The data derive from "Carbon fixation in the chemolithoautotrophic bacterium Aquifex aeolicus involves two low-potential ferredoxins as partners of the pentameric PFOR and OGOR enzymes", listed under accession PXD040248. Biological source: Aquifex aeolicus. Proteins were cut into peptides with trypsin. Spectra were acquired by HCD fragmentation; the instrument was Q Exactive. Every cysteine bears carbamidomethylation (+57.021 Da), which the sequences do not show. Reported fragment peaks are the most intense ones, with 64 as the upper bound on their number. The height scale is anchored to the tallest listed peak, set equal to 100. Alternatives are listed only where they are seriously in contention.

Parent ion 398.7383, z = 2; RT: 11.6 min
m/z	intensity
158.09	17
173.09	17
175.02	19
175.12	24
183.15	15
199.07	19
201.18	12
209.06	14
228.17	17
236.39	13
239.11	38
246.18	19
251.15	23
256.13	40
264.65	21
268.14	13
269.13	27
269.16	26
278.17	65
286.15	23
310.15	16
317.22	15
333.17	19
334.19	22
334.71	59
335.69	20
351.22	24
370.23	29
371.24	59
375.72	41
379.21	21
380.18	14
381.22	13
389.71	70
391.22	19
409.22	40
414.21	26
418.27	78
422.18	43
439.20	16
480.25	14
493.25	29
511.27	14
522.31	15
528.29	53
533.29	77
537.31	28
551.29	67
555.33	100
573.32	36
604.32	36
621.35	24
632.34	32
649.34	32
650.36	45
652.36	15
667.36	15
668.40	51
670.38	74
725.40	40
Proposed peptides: {"GALHTAVK": "firm"}
Mods: none
Precursor mass error: +2.2 ppm
Bond coverage: 7 of 7
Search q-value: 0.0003
Species: Aquifex aeolicus
Order not shown by the fragments: none
Annotation:
ion	m/z
y2-H2O	228.17
y2	246.18
y5-H2O 2+	269.16
y5 2+	278.17
int HTA	310.15
y3	317.22
y6 2+	334.71
a4	351.22
y7 2+	370.23
b4	379.21
int HTAV	409.22
y4	418.27
b5	480.25
b6-H2O	533.29
y5-H2O	537.31
b6	551.29
y5	555.33
b7	650.36
y6	668.40